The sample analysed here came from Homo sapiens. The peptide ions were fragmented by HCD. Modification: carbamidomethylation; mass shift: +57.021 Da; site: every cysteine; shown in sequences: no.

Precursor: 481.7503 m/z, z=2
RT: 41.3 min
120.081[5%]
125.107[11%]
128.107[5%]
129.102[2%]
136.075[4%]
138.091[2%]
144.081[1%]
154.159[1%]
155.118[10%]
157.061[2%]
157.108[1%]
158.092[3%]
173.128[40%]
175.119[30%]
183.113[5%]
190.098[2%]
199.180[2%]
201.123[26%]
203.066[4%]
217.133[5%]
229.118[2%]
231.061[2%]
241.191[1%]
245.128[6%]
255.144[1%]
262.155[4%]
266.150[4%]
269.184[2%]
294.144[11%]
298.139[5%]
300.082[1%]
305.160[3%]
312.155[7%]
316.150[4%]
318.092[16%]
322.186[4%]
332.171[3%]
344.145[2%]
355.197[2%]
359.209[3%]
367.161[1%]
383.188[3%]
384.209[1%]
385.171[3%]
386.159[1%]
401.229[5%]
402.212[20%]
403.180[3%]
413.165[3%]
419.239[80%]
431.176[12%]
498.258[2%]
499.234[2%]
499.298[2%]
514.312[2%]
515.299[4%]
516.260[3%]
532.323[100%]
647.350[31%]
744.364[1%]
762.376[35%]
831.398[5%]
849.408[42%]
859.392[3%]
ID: LSDDIPFR
Match probability: 99%
Modifications: none | Elemental formula: C43H67N11O14 | Mass error: -0.9 ppm | Explained intensity: 83% | From protein: Endoplasmic reticulum lectin 1 (ERLEC1, Q96DZ1) | Observed mass: 961.486 Da | Stretches of unproven order: none
Fragment matches: {"532.323": "y_4+", "419.239": "y_3+", "849.408": "y_7+", "173.128": "a_2+", "762.376": "y_6+", "647.350": "y_5+", "175.119": "y_1+", "201.123": "b_2+", "402.212": "y_3-NH3+", "318.092": "internal SDD", "431.176": "b_4+", "245.128": "internal PF", "831.398": "y_7-H2O+", "217.133": "internal PF-CO", "298.139": "b_3-H2O+", "120.081": "imm. F", "183.113": "b_2-H2O+", "401.229": "y_3-H2O+", "203.066": "internal SD", "515.299": "y_4-NH3+", "322.186": "y_2+", "316.150": "b_3+", "158.092": "y_1-NH3+", "413.165": "b_4-H2O+", "305.160": "y_2-NH3+", "403.180": "a_4+", "514.312": "y_4-H2O+", "229.118": "internal DI", "344.145": "internal DDI", "231.061": "internal DD", "744.364": "y_6-H2O+", "300.082": "internal SDD-H2O", "157.108": "y_1-H2O+"}